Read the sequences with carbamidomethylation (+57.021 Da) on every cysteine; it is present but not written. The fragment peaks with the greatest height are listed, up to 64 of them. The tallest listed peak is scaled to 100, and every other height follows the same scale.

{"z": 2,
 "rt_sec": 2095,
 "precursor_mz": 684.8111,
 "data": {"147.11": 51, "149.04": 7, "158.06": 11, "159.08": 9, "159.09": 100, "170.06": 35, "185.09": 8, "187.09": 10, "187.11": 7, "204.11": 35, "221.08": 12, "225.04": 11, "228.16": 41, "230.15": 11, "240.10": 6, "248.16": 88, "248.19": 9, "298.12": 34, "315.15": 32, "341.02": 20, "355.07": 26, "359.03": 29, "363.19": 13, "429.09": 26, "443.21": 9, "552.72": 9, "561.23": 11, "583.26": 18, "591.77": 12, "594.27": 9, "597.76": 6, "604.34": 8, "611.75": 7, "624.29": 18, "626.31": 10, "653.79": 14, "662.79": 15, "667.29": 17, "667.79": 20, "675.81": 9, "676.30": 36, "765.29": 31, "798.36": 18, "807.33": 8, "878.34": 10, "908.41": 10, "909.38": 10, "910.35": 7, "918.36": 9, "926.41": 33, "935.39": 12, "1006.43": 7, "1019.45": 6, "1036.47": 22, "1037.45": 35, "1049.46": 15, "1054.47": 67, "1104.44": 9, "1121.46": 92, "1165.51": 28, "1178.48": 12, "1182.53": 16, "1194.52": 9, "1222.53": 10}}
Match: WQQQGDLQDTK + a sodium ion in place of a proton (+21.982 Da) (site open) [90%]
Organism: Homo sapiens
Observed mass: 1367.608 Da
Labelled peaks: 159.09 (imm. W); 1121.46 (b9); 248.16 (y2); 1054.47 (y9); 147.11 (y1); 676.30 (prec-NH3++); 1037.45 (y9-NH3); 298.12 (b2-NH3); 926.41 (y8); 315.15 (b2); 765.29 (b6); 1165.51 (y10-NH3); 1036.47 (y9-H2O); 798.36 (y7); 583.26 (y10-NH3++); 1182.53 (y10); 363.19 (y3); 591.77 (y10++); 230.15 (y2-H2O); 1222.53 (b10); 909.38 (y8-NH3); 908.41 (y8-H2O); 443.21 (b3); 1104.44 (b9-NH3); 675.81 (prec-H2O++); 1194.52 (a10); 604.34 (y5); 1006.43 (b8)

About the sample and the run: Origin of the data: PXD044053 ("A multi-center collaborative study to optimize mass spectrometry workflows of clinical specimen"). The biological source of the sample is Homo sapiens. The protein sample was treated with trypsin for digestion. Fragmented by HCD.